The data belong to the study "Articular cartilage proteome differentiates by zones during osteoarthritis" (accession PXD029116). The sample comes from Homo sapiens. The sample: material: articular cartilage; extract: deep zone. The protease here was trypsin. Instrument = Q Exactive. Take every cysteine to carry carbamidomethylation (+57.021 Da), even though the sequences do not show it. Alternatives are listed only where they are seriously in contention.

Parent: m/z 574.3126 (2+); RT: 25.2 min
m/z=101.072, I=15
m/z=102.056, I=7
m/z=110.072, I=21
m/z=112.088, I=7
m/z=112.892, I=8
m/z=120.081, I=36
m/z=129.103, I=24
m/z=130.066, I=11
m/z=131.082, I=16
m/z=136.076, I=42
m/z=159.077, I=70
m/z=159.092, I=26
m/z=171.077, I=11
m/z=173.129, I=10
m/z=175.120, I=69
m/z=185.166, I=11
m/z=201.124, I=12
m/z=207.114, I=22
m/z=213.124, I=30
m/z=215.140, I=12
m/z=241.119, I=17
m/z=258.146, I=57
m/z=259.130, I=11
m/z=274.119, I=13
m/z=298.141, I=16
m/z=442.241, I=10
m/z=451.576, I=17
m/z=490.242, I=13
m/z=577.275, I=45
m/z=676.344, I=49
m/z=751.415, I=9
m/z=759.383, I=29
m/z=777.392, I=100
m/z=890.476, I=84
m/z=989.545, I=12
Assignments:
175.12,y1
490.24,y3
577.28,y4
676.34,y5
777.39,y6
890.48,y7
989.55,y8
159.08,b2
258.15,b3
759.38,y6-H2O
131.08,a2
173.13,int TV-CO
201.12,int TV
215.14,int LT
274.12,int SW
102.06,imm(E)
112.09,imm(R-NH3)
159.09,imm(W)
Sequence: TGVLTVSWER (very strong)
Elemental formula: C51H82N14O16
Monoisotopic mass: 1146.6033 Da
Precursor error: +6.4 ppm
Matched intensity: 67%
Cleavages seen: 7 of 9
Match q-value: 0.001
Protein match: Fibronectin (FN1, P02751)
Measured neutral mass: 1146.611 Da